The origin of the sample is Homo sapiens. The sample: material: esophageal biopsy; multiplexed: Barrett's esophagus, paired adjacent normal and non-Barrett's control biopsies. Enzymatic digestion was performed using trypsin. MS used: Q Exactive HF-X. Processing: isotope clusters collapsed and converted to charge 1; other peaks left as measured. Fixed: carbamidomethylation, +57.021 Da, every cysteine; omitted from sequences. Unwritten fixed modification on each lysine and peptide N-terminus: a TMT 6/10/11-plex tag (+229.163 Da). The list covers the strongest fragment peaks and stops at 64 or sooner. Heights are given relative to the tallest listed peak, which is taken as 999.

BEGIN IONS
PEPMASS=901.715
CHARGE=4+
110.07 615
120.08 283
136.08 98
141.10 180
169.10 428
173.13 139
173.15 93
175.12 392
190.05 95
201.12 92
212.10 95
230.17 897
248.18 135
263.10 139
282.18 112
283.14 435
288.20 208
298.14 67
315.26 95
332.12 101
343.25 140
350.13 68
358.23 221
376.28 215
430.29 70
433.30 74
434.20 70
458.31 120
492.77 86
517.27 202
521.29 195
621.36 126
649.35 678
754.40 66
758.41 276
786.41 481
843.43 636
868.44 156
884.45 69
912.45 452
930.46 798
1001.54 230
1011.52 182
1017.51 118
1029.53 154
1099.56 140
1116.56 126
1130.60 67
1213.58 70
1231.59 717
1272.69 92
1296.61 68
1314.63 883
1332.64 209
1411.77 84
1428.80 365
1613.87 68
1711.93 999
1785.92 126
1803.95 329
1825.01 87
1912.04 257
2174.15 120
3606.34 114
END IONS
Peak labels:
175.12  y1
517.27  y5
1428.80  y13
1613.87  y15
358.23  b1
521.29  b2
649.35  b3
786.41  b4
843.43  b5
930.46  b6
1029.53  b7
1116.56  b8
1231.59  b9
1332.64  b10
1017.51  y9-NH3
1130.60  y10-NH3
1411.77  y13-NH3
912.45  b6-H2O
1011.52  b7-H2O
1213.58  b9-H2O
1314.63  b10-H2O
621.36  a3
758.41  a4
1001.54  a7
141.10  internal PA-CO
169.10  internal PA
173.13  internal TV-CO
201.12  internal TV
212.10  internal NP
263.10  internal FD
282.18  internal IPA
283.14  internal PAN
332.12  internal FDS-H2O
350.13  internal FDS
110.07  imm. H
120.08  imm. F
136.08  imm. Y
230.17  tag ion
Top candidate: QYQHGSVSDTVFDSIPANPALLTYPRPGTSR, 90%
Chemical formula: C157[13C]4H248N43[15N]O50
Intensity explained: 74%
Backbone bonds with an ion: 14 of 30
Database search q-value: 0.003
Protein: Plakophilin-2 (PKP2, Q99959)
Taxon: Homo sapiens
Observed mass: 3602.831 Da
Order taken from the database: V11-P16, A17-N18, P19-R26, P27-S30